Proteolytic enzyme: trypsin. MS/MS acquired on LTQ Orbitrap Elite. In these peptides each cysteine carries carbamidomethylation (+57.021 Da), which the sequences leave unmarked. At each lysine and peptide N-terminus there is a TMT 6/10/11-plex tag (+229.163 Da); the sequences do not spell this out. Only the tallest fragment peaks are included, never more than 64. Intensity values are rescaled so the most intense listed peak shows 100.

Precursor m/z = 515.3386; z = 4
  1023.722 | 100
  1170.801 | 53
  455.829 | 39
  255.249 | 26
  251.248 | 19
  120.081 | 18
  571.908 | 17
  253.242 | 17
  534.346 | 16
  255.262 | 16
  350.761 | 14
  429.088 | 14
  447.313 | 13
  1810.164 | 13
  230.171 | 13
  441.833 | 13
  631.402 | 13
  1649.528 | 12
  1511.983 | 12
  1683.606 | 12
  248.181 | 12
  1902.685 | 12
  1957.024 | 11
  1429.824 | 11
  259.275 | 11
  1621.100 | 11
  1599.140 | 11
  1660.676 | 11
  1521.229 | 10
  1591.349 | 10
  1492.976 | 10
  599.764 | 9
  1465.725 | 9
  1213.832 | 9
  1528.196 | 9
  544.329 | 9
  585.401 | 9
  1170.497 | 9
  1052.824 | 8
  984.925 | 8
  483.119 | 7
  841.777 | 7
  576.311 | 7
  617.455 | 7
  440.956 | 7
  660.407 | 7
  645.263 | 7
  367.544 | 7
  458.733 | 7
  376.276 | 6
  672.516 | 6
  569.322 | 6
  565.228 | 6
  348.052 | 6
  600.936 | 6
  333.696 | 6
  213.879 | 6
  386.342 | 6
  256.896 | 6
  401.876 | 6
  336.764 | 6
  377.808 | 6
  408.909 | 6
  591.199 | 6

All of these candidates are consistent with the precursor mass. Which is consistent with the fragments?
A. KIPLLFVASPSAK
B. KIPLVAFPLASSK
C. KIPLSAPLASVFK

Option A.

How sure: near certain, 99%
Peaks accounted for: 120.081 -> Imm-F, 230.171 -> tag ion, 350.761 -> b2++, 376.276 -> y1, 447.313 -> y2, 455.829 -> b4++, 534.346 -> y3, 631.402 -> y4, 672.516 -> a2, 1023.722 -> b5, 1170.801 -> b6